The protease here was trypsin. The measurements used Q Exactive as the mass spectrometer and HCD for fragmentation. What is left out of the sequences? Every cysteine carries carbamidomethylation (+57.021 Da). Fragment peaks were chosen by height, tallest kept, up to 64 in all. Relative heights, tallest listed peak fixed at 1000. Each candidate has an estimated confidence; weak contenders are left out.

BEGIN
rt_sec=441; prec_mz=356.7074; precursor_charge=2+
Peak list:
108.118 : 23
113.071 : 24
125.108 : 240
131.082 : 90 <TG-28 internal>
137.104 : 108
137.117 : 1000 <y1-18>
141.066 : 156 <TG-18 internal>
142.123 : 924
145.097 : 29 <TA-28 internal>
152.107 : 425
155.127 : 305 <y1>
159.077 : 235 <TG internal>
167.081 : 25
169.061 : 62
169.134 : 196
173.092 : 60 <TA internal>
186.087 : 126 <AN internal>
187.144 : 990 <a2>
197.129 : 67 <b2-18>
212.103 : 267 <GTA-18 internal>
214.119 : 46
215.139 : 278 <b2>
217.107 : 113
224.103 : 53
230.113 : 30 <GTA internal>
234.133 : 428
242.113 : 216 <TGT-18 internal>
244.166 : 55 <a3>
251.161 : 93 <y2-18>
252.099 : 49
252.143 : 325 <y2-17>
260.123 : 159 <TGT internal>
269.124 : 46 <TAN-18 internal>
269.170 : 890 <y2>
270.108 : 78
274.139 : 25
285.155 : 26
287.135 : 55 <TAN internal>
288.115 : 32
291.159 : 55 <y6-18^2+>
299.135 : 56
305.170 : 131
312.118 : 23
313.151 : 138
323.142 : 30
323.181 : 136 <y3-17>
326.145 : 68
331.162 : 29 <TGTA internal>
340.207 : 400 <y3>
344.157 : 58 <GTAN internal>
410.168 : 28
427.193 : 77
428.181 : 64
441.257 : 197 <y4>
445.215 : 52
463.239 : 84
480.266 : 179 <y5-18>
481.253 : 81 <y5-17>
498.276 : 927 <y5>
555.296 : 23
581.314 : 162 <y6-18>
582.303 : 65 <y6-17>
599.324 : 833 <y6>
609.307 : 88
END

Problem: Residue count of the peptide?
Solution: The peptide has 7 residues.

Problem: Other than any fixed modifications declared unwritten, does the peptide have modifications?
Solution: Yes, it bears a heavy SILAC label on K7.

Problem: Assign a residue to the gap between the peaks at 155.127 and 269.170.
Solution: With a residue mass of 114.043, asparagine (N) matches the gap of 114.043.

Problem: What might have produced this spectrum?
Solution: LTGTANK[+8.0142]
Confidence in the match: 0.99
Runners-up: none

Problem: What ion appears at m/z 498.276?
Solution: Peak m/z 498.276 -> y5: the last 5 residues (GTANK), charge 1+.

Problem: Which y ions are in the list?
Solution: y1, y2, y3, y4, y5 and y6.

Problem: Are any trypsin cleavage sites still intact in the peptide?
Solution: No site was missed.